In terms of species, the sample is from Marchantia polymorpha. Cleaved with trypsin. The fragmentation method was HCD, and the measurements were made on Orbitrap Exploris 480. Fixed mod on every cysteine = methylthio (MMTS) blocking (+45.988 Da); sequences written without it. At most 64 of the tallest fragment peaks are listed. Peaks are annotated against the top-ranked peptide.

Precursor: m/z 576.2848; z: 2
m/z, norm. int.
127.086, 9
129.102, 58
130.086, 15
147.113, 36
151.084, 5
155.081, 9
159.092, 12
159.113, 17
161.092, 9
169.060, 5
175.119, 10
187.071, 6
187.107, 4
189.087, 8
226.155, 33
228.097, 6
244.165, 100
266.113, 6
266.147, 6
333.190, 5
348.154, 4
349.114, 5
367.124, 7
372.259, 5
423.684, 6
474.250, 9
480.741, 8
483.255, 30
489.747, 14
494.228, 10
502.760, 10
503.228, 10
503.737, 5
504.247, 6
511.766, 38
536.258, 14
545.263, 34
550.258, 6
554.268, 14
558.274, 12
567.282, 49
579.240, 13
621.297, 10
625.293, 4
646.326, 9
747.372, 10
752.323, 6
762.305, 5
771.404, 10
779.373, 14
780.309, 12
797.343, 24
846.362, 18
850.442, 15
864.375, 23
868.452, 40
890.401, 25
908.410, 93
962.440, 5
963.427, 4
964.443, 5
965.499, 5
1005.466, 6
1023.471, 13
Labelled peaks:
ion	m/z
y2	244.165
b8	908.410
y1-H2O	129.102
p-H2O++	567.282
y7	868.452
y9++	511.766
y1	147.113
y2-H2O	226.155
y8++	483.255
b8-H2O	890.401
y1-NH3	130.086
y7-H2O	850.442
b7	780.309
b9++	503.228
y9-H2O++	502.760
b9-H2O++	494.228
y6	771.404
internal-GP-CO	127.086
y8-H2O++	474.250
internal-GP	155.081
b9	1005.466
b3-H2O	266.113
a7	752.323
b2	187.071
y8	965.499
y3	372.259
b2-H2O	169.060
b7-H2O	762.305
internal-PTFE(+21.98)K	625.293
Assignment: EGPPTFEKPK plus a sodium ion in place of a proton (+21.982 Da), site not determined, strong, 90%
Neutral mass: 1150.555 Da